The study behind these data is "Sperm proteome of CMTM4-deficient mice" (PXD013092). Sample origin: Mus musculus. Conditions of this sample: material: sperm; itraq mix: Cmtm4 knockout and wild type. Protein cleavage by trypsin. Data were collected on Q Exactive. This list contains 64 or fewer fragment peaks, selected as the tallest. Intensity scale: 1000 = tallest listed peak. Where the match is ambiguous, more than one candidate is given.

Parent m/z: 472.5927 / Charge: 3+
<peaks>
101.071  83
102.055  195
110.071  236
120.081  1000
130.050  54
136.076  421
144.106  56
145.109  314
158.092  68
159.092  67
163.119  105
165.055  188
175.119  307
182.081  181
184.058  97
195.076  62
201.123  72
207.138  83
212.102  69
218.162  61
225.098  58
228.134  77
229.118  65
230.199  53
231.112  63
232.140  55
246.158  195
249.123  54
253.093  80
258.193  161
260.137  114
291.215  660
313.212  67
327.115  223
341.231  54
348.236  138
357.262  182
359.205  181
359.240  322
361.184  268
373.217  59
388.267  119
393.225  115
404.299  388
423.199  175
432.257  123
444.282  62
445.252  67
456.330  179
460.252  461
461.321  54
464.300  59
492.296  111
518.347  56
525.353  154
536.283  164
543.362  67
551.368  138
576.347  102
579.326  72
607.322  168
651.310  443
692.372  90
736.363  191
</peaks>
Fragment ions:
y1	291.215
y2	404.299
y3	551.368
b1	232.140
b2	361.184
b3	460.252
b4	607.322
b5	736.363
a3	432.257
a4	579.326
imm. E	102.055
imm. F	120.081
cleaved tag	145.109
Proposed sequence: [iTRAQ4plex]-SEVFEEFLK[iTRAQ4plex]
Match probability: 99%
Competing matches: none
Modified residues: an iTRAQ 4-plex tag on the N-terminus and an iTRAQ 4-plex tag on K9; Molecular formula: C61[13C]6H102N12[15N]2O19; Calculated monoisotopic mass: 1414.7588 Da; Error: -1.8 ppm; Backbone bonds with an ion: 8 of 8; Source protein: EF-hand calcium-binding domain-containing protein 5 (Efcab5, A0JP43); Position in protein: 131-139; Measured neutral mass: 1414.756 Da; Order taken from the database: none